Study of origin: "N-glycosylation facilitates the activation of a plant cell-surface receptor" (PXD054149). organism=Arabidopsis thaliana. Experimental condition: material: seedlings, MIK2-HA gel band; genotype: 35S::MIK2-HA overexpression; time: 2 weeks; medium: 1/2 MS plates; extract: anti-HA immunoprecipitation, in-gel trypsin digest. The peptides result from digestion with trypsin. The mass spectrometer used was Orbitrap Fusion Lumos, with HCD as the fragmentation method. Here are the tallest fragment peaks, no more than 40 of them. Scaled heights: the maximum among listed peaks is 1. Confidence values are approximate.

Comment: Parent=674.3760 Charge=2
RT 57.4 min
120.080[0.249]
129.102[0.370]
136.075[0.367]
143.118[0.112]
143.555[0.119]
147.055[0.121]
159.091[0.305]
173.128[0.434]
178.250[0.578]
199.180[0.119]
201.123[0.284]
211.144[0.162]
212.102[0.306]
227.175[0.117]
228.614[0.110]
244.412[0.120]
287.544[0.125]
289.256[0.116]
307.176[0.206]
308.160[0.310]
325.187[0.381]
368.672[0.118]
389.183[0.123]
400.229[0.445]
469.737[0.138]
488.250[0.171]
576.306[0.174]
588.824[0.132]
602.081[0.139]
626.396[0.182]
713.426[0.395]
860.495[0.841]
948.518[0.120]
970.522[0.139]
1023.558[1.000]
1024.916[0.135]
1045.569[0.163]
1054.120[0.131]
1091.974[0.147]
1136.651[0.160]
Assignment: NPLYFSLLPQR
Estimated confidence: very strong, 99%
Other possibilities: n/a
PTMs: none; Molecular formula: C64H98N16O16; Calculated monoisotopic mass: 1346.7347 Da; Observed mass: 1346.737 Da; Residues whose order the peaks leave open: N1-P2, Q10-R11
Fragment matches:
imm F 120.08
imm Y 136.08
internal SL-CO 173.13
internal LL-CO 199.18
internal SL 201.12
internal PL 211.14
b2 212.10
internal LL 227.18
b3-H2O 307.18
b3-NH3 308.16
b3 325.19
y3 400.23
b4 488.25
y5 626.40
y6 713.43
y7 860.50
b8 948.52
y8 1023.56
b9 1045.57
y9 1136.65